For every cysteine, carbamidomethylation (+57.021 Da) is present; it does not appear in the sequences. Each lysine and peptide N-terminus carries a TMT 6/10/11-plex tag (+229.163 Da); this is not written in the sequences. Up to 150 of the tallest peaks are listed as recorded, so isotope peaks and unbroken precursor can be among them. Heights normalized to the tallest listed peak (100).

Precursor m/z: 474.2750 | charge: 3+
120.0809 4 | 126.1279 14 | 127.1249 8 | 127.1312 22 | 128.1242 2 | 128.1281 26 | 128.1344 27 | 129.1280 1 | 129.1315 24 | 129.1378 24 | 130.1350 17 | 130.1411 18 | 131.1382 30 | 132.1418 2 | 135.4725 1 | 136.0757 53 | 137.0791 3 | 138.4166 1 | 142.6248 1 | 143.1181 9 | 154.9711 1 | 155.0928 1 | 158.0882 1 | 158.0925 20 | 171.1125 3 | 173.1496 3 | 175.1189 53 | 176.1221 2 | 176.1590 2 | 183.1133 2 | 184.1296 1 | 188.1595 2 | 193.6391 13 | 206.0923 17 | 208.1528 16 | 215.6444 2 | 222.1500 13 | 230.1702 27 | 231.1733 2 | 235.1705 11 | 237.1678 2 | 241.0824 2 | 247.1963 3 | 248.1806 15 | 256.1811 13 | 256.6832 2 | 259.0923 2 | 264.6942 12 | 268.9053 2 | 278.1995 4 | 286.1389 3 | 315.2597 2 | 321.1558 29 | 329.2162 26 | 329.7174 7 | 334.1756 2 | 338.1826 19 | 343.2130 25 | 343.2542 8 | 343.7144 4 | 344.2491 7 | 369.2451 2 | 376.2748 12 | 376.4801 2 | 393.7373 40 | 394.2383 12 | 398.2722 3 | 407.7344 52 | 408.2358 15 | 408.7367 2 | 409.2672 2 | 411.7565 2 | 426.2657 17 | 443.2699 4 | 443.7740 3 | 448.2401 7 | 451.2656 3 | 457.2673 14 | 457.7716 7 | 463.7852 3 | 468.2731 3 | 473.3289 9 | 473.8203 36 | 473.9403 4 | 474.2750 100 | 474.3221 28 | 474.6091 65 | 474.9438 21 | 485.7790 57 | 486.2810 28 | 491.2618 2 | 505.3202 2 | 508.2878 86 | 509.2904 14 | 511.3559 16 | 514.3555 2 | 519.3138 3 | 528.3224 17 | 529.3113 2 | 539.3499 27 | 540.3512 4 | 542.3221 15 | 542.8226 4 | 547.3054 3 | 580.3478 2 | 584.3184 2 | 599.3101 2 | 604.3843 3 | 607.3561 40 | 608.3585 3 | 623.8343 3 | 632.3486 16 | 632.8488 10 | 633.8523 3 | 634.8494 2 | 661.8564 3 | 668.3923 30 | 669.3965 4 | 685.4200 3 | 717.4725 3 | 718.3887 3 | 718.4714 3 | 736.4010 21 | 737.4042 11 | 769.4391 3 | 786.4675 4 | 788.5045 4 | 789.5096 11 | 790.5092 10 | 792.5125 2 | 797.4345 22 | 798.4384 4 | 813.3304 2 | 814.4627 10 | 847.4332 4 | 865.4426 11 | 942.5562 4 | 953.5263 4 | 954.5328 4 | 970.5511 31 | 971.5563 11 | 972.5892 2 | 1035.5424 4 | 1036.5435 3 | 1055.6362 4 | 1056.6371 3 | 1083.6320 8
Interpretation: RGIEEVGIYR (prob. 99%)
Modifications: only the fixed ones; Elemental formula: C60[13C]4H106N17[15N]O18; Intensity explained: 73%; Bonds covered: 9 of 9; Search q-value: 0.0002; Protein's organism: Homo sapiens; Residues whose order the peaks leave open: none
Fragment assignments: reporter at 126.1279; reporter at 127.1249; reporter at 127.1312; reporter at 128.1242; reporter at 128.1281; reporter at 128.1344; reporter at 129.1280; reporter at 129.1315; reporter at 129.1378; reporter at 130.1350; reporter at 130.1411; reporter at 131.1382; reporter isotope at 132.1418; imm Y at 136.0757; imm Y isotope at 137.0791; int GI-CO at 143.1181; y1-NH3 at 158.0925; int GI at 171.1125; y1 at 175.1189; y1 isotope at 176.1221; b1(2+) at 193.6391; b2(2+) at 222.1500; tag ion at 230.1702; tag ion isotope at 231.1733; int EE-H2O at 241.0824; int EE at 259.0923; int EVG at 286.1389; y2-NH3 at 321.1558; int GIY at 334.1756; y2 at 338.1826; b4(2+) at 343.2130; b4(2+) isotope at 343.7144; b5(2+) at 407.7344; b5(2+) isotope at 408.2358; b5(2+) 2nd isotope at 408.7367; b2-NH3 at 426.2657; y3 at 451.2656; b6(2+) at 457.2673; b6(2+) isotope at 457.7716; parent-H2O(3+) at 468.2731; parent(3+) at 474.2750; parent(3+) isotope at 474.6091; parent(3+) 2nd isotope at 474.9438; b7(2+) at 485.7790; b7(2+) isotope at 486.2810; y4-NH3 at 491.2618; y4 at 508.2878; y4 isotope at 509.2904; b3-NH3 at 539.3499; b3-NH3 isotope at 540.3512; b8(2+) at 542.3221; b8(2+) isotope at 542.8226; y5 at 607.3561; y5 isotope at 608.3585; b4-NH3 at 668.3923; b4-NH3 isotope at 669.3965; b4 at 685.4200; y6-H2O at 718.3887; y6 at 736.4010; y6 isotope at 737.4042; a5 at 786.4675; b5-NH3 at 797.4345; b5-NH3 isotope at 798.4384; b5 at 814.4627; y7-H2O at 847.4332; y7 at 865.4426; a7 at 942.5562; b7-NH3 at 953.5263; b7-NH3 isotope at 954.5328; b7 at 970.5511; b7 isotope at 971.5563; y9 at 1035.5424; y9 isotope at 1036.5435; a8 at 1055.6362; a8 isotope at 1056.6371; b8 at 1083.6320

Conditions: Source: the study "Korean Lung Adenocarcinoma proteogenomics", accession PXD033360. Species: Homo sapiens. Sample conditions: material: lung tissue; clinical group: never-smoker lung adenocarcinoma without EGFR or ALK alteration; extract: tryptic peptides, high-pH reversed-phase fraction, global proteome; fraction: 10. Cleavage enzyme: trypsin. How were the spectra acquired? On Q Exactive, using HCD.